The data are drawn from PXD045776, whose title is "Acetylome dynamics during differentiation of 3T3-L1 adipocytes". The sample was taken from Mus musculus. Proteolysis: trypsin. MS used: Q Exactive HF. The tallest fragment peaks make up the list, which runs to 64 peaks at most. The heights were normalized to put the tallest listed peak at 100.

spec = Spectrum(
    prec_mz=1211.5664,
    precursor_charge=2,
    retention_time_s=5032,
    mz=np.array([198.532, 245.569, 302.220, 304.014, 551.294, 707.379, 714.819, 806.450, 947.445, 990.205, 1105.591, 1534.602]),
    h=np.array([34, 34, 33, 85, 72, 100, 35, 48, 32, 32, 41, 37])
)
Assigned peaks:
y(7)	707.379
y(5)	551.294
y(8)	806.450
y(10)	1105.591
Rank 1: LVSSENFDDYM(ox)K(ac)EVGVGFATR
Match probability: 60%
Observed mass: 2421.118 Da